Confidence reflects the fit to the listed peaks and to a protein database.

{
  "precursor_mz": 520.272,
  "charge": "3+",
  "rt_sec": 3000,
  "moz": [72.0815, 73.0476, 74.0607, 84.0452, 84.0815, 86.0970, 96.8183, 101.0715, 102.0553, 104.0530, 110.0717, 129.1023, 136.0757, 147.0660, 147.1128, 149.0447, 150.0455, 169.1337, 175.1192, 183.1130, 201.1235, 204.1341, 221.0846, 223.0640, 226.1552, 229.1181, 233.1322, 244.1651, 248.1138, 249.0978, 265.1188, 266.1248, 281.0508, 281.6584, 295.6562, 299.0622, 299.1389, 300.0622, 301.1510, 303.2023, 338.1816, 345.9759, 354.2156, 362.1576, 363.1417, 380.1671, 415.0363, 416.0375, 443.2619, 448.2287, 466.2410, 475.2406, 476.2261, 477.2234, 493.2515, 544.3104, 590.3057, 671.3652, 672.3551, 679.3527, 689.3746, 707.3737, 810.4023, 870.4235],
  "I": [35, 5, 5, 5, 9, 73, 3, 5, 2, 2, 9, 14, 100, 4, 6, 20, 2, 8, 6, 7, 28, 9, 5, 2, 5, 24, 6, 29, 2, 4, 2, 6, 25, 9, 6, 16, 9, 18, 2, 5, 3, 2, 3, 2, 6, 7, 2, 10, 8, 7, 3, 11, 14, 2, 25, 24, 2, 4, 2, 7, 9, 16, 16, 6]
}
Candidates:
1. QHNIPVYYTAQPK	99%
Mods: none
Molecular formula: C72H107N19O20
Theoretical neutral mass: 1557.7940 Da
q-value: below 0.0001
Protein: Enterobactin synthase component B (entB, P0ADI5)
Protein's organism: Escherichia coli
Residues whose order the peaks leave open: Q1-H2, A10-Q11
Peak annotations:
72.0815: imm. V
74.0607: y1^2
84.0452: imm. Q-NH3
84.0815: imm. K-NH3
86.0970: imm. L/I
101.0715: a1
110.0717: imm. H
129.1023: y1-H2O
136.0757: imm. Y
147.1128: y1
226.1552: y2-H2O
244.1651: y2
248.1138: b2-H2O
249.0978: b2-NH3
265.1188: int YT
266.1248: b2
295.6562: b5^2
301.1510: int TAQ
354.2156: y3-H2O
362.1576: b3-H2O
363.1417: b3-NH3
380.1671: b3
443.2619: y4
475.2406: b4-H2O
476.2261: b4-NH3
493.2515: b4
544.3104: y5
590.3057: b5
671.3652: b6-H2O
689.3746: b6
707.3737: y6

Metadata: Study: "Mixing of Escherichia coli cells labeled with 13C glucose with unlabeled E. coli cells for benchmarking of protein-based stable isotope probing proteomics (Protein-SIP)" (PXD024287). The sample analysed here came from Escherichia coli. The sample: strain: K-12; material: cell pellet; medium: M9 minimal medium with glucose. The digestion used trypsin. Mass spectrometer: Q Exactive Plus. Fragmentation method: HCD.